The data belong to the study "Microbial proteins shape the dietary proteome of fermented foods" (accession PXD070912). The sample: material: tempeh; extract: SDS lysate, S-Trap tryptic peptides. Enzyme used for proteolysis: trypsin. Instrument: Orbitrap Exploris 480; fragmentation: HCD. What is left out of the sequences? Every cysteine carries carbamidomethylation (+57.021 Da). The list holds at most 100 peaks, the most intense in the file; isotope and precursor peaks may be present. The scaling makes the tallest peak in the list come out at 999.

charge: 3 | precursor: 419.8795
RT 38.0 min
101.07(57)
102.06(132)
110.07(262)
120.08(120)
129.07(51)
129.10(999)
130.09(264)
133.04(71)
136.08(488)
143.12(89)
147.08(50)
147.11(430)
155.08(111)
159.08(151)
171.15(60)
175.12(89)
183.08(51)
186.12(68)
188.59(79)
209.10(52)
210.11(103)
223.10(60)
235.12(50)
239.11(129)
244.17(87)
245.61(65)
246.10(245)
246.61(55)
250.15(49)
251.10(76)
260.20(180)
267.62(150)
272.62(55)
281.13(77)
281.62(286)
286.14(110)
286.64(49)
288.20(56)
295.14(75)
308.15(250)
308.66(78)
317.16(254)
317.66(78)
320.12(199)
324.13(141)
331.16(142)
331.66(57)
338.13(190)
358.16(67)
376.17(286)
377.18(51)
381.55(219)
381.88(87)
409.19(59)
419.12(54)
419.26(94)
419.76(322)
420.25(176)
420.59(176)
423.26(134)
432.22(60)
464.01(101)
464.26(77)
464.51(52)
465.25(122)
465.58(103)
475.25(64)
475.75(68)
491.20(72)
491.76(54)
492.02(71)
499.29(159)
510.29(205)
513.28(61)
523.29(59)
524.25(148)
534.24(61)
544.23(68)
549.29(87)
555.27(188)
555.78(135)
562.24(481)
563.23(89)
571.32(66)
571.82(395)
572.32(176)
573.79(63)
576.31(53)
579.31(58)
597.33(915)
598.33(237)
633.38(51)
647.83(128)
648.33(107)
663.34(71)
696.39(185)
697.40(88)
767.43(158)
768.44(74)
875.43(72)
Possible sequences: {"THHN[Deamidated]AVSSYIK": 0.99}
Molecular formula: C55H84N16O18 | Backbone bonds with an ion: 9 of 10 | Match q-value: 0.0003 | Order taken from the database: T1-H2
Peak annotations:
y1 147.11
y2 260.20
y3 423.26
y4 510.29
y5 597.33
y6 696.39
y7 767.43
b2 239.11
b3 376.17
b3^2+ 188.59
b4 491.20
b4^2+ 246.10
b5 562.24
b5^2+ 281.62
b6^2+ 331.16
y1-H2O 129.10
y1-NH3 130.09
b3-H2O 358.16
b5-H2O 544.23
b5-H2O^2+ 272.62
b8-H2O^2+ 409.19
a5 534.24
SY internal 251.10
N[Deamidated]AV internal 286.14
SSY-H2O internal 320.12
HN[Deamidated]A internal 324.13
SSY internal 338.13
immonium H 110.07
immonium Y 136.08
b4^2+ 13C 246.61
b6^2+ 13C 331.66
y5 13C 598.33
y6 13C 697.40
y7 13C 768.44